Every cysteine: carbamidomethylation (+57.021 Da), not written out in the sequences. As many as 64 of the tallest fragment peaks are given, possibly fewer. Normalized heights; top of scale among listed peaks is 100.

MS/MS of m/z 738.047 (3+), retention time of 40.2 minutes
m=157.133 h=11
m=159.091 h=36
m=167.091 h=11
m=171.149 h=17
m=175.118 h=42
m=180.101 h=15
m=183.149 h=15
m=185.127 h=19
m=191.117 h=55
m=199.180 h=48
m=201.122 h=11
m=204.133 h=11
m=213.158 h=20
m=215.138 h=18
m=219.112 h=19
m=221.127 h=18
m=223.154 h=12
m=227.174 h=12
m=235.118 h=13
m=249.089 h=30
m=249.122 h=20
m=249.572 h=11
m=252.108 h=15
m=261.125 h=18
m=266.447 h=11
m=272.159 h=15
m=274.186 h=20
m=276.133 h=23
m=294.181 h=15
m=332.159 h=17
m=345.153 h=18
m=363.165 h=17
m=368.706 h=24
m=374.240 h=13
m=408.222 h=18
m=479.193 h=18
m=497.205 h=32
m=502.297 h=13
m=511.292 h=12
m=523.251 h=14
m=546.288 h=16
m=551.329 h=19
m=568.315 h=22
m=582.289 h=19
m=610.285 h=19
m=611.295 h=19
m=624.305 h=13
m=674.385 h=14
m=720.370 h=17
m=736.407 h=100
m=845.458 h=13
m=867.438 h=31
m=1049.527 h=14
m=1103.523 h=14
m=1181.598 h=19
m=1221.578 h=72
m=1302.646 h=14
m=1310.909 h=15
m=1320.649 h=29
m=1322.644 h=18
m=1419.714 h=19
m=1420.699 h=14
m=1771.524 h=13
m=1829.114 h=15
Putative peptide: AFGFSAIVVVGDEN[Ammonia-loss]GVVGHGLGK
Conf.: very low, 35%
Peak assignments: 204.133: y2 +GK, 374.240: y4 +GL, 511.292: y5 +H, 568.315: y6 +G, 1049.527: y11, 1221.578: y13 +GD, 611.295: y13(2+), 1320.649: y14 +V, 1419.714: y15 +V, 219.112: b2 +AF, 276.133: b3 +G, 1302.646: y14-H2O, 191.117: a2, 252.108: int GHG, 272.159: int SAI, 363.165: int GFSA

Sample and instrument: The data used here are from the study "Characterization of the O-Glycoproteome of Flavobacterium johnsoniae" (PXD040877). The material is from Flavobacterium johnsoniae UW101. Sample conditions: strain: UW101; material: soluble fraction; extract: SDS-PAGE gel bands, trypsin digest. Proteins were subjected to digestion with trypsin. MS instrument: Orbitrap Fusion Lumos.